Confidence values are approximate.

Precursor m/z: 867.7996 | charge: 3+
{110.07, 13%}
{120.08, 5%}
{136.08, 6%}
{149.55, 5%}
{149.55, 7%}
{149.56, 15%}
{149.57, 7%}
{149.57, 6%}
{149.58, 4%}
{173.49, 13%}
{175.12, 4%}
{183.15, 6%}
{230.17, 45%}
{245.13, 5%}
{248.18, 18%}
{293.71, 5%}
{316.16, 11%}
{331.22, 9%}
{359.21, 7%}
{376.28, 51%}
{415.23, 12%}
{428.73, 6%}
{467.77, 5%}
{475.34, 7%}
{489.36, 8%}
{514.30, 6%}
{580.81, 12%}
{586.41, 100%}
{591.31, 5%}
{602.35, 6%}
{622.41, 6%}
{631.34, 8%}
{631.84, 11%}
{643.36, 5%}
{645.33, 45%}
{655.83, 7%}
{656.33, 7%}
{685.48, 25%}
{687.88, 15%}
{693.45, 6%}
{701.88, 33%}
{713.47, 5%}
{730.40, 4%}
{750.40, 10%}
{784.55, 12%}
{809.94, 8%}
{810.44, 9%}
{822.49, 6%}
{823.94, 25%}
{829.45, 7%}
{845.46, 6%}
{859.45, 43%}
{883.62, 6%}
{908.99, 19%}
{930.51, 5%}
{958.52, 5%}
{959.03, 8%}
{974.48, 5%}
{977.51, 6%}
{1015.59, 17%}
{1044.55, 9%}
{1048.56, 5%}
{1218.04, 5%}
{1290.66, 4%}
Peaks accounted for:
ion	m/z
tag ion	230.17
y9	1015.59
immonium H	110.07
b8	1044.55
b10^2+ iso1	656.33
b10^2+	655.83
immonium Y	136.08
b4	643.36
immonium F	120.08
b7	930.51
b9^2+	591.31
y1	175.12
Ranked matches: {"(tmt)-IANDSSLNHEYLPILGLAEFR": "highly likely"}
Modifications: a TMT 6/10/11-plex tag on the N-terminus
Molecular formula: C115[13C]4H186N29[15N]O35
Cleavages seen: 7 of 20
Probable second peptide in the scan: (tmt)-LMAGQEDSNGC(cam)INYEAFVK(tmt), charge 3, m/z 868.76; its peaks: y1 376.28, y2 475.34, y3 622.41, y4 693.45, y5 822.49, b6 859.45, b7 974.48

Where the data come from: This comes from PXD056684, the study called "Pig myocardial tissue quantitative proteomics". Species sampled: Sus scrofa domesticus. Experimental condition: strain: Large White; material: myocardial tissue. Enzymatic digestion was performed using trypsin. Instrument: Orbitrap Fusion (fragmentation by HCD).